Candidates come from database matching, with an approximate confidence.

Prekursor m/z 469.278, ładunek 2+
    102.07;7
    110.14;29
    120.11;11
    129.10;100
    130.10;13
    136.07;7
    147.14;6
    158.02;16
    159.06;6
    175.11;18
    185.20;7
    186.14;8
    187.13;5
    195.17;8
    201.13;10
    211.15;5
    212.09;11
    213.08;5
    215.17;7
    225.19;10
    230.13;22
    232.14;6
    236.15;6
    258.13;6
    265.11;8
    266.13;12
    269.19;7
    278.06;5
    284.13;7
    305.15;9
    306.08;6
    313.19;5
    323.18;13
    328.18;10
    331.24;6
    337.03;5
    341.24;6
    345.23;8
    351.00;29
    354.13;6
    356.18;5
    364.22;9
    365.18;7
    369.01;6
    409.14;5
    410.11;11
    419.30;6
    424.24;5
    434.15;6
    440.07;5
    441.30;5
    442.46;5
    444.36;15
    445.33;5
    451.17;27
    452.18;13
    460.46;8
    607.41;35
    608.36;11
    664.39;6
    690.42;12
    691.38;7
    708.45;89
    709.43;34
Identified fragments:
* 136.07 = immonium Y
* 175.11 = y1
* 212.09 = b2-18
* 215.17 = y2-17
* 230.13 = b2
* 232.14 = y2
* 313.19 = b3-18
* 328.18 = y3-17
* 331.24 = b3
* 345.23 = y3
* 444.36 = y4
* 445.33 = y4 M+1
* 607.41 = y5
* 608.36 = y5 M+1
* 690.42 = y6-18
* 708.45 = y6
* 709.43 = y6 M+1
Putative IDs:
1. TKTYVLGR, 99%
Formula: C42H72N12O12
Monoisotopic mass: 936.5393 Da
Cleavages seen: 6 of 7
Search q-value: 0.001
Residues the ladder does not order: T1-K2

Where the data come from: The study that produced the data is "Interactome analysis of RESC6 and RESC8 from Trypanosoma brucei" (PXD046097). The sample material stems from Trypanosoma brucei. The sample: strain: procyclic form 29-13; material: mitochondrial extract; extract: streptavidin pulldown of biotinylated proteins; genotype: RESC6-TurboID, RESC14 RNAi. Proteins were proteolysed with trypsin. MS/MS on Orbitrap Fusion Lumos, fragmentation by HCD. Low-resolution MS/MS; allow 0.5 m/z on fragment masses.